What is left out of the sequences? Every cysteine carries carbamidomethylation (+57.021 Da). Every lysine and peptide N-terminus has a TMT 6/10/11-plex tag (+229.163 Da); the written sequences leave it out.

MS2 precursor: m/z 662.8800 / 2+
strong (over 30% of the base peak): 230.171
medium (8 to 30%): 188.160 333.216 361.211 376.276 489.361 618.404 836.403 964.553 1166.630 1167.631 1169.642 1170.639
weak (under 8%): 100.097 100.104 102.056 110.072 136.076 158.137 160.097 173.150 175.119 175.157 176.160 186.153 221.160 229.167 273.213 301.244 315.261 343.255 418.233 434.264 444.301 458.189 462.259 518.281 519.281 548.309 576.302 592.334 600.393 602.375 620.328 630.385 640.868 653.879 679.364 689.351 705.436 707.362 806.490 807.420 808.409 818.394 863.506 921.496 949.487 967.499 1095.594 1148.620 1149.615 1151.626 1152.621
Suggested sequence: MTGTSELK
Reliability: 90%
Mods: only the fixed ones; Formula: C51[13C]8H103N11[15N]2O18S; Theoretical neutral mass: 1323.7474 Da; Share of listed intensity explained: 68%; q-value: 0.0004; From protein: Microtubule-associated protein (Map4, A0A0G2JFH2); Stretches of unproven order: none
Labelled peaks: intact tag = 230.171, y1 = 376.276, b1 = 361.211, b6 = 836.403, y2 = 489.361, a1 = 333.216, y3 = 618.404, y7 = 964.553, a6 = 808.409, b4 = 620.328, b2 = 462.259, b5 = 707.362, y4 = 705.436, y6 = 863.506, b3 = 519.281, b7 = 949.487, a4 = 592.334, a2 = 434.264, b6-H2O = 818.394, y3-H2O = 600.393, y5 = 806.490, a7 = 921.496, a5 = 679.364, precursor-H2O++ = 653.879, imm(E) = 102.056, b5-H2O = 689.351

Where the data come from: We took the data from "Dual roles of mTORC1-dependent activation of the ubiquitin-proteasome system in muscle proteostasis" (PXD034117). organism=Mus musculus. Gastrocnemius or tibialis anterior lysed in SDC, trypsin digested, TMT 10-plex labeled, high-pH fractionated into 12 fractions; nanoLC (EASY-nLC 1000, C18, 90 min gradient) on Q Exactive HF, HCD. Proteins were digested with trypsin. Instrument = Q Exactive HF.